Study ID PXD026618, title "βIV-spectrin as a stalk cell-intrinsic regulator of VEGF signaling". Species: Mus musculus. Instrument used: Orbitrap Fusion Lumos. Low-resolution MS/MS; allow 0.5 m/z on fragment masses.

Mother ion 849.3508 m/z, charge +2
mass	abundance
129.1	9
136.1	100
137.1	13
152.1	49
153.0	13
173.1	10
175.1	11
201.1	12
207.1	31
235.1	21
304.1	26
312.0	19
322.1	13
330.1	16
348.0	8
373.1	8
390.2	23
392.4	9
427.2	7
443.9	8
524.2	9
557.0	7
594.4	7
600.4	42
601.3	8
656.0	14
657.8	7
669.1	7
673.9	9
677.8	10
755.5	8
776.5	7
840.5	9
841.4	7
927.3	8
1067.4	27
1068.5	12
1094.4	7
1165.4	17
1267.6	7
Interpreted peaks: y1 (175.1); y3 (390.2); y5 (600.4); b2 (235.1); b3 (322.1); y3-NH3 (373.1); y7-H3PO4++ (392.4); y9-H3PO4 (927.3); y10-H3PO4 (1094.4); y11-H3PO4 (1165.4); b3-H2O (304.1); a2 (207.1); y5 isotope (601.3)
Peptide call: SFSLAS[Phospho]SGNS[Phospho]PISQR - 85% / SFSLASS[Phospho]GNS[Phospho]PISQR - 10%
PTMs: phosphorylation on S6 and phosphorylation on S10
Error: +0.7 ppm
Source protein: Oxysterol-binding protein-related protein 11 (Osbpl11, Q8CI95)
Protein positions: 177-191
Neutral mass: 1696.687 Da
Residues whose order the peaks leave open: S1-F2, L4-S10, P11-I12, S13-Q14